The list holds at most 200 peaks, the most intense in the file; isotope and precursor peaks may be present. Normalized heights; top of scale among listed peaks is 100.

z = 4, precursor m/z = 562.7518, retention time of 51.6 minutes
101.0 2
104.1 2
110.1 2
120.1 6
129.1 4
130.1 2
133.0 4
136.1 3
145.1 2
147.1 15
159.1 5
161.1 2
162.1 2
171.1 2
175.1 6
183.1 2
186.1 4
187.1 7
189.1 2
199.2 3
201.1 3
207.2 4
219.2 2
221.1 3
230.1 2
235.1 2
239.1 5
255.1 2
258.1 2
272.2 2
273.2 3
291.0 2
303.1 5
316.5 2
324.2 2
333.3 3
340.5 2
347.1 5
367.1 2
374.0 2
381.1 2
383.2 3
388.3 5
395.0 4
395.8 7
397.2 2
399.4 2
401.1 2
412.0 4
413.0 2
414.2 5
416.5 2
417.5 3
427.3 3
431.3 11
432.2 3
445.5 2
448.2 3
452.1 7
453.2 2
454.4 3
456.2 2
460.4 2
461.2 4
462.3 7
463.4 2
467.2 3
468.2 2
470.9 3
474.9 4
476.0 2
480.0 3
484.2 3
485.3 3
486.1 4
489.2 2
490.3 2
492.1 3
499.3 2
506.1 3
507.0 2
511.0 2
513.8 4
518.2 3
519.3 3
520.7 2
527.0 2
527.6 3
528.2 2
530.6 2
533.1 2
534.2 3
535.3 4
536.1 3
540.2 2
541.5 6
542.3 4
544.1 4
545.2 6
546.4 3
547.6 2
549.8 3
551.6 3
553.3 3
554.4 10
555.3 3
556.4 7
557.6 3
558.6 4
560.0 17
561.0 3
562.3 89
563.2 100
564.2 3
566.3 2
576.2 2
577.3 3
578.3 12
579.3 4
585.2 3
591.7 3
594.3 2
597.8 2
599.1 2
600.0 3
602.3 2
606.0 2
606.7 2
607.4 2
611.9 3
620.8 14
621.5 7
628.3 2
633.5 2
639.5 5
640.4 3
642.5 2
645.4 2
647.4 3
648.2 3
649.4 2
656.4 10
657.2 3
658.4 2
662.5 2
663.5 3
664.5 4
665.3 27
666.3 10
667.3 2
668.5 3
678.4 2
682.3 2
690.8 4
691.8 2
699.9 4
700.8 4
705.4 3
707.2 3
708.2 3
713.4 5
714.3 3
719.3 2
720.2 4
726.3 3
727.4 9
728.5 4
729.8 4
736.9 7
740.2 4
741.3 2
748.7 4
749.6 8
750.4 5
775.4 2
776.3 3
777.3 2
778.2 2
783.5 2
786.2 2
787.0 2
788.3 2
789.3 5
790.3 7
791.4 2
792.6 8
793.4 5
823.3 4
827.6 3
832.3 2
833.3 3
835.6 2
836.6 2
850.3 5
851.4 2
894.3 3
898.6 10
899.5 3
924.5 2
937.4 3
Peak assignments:
ion	m/z
y1 +R	175.1
y2 +Q	303.1
y3 +Q	431.3
y4 +F	578.3
y5 +S	665.3
y7 +GQ	850.3
y8 +S	937.4
y11++ +GEA	597.8
y13++ +AC(+57.02)	713.4
b4	577.3
b6 +MD	823.3
b7 +A	894.3
b9++ +C(+57.02)G	556.4
b10++ +E	620.8
b11++ +A	656.4
b12++ +S	699.9
b14++ +GQ	792.6
imm. M	104.1
imm. F	120.1
imm. Y	136.1
y3 isotope	432.2
y4 isotope	579.3
y5 isotope	666.3
y7 isotope	851.4
Assignment: RKEYMDAC(+57.02)GEASGQSFQQR, probability 99%
Formula: C91H142N30O33S2; Explained intensity: 17%; Taxon: Mus musculus; Precursor neutral mass: 2246.978 Da

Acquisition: The sample is from Mus musculus. Proteolysis: trypsin. Spectra from Orbitrap Fusion Lumos, fragmentation method HCD. MS2 resolution: low (0.5 m/z tolerance).